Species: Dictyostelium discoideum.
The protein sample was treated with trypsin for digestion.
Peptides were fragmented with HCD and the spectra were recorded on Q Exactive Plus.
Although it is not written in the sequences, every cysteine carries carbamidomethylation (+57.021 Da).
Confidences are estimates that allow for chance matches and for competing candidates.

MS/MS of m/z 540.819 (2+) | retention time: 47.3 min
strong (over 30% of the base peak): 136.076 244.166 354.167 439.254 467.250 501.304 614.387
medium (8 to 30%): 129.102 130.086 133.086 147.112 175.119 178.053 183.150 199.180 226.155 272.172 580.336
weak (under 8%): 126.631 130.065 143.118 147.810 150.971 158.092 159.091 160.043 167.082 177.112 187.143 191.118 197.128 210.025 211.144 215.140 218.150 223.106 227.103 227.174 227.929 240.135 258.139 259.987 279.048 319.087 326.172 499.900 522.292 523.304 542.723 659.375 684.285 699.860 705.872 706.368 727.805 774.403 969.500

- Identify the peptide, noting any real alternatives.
  (-17.03)-QELIIGSIPK
Estimated probability: 95%
Alternative assignments: none

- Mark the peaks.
  147.11 y1+, 244.17 y2+, 501.30 y5+, 614.39 y6+, 354.17 b3+, 467.25 b4+, 580.34 b5+, 129.10 y1-H2O+, 130.09 y1-NH3+, 226.16 y2-H2O+, 326.17 a3+, 439.25 a4+, 183.15 internal IP-CO, 199.18 internal LI-CO, 211.14 internal IP, 227.17 internal LI

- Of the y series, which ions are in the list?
  y1, y2, y5 and y6.

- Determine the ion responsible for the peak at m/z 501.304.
  Peak at m/z 501.304, assigned y5+: the last 5 residues (GSIPK), charge 1+.

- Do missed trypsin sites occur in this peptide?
  Missed sites: 0.

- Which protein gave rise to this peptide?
  FNIP repeat-containing protein (DDB_G0283195, Q1ZXF9), residues 669 to 678; it is shared, with other genes numbering 1.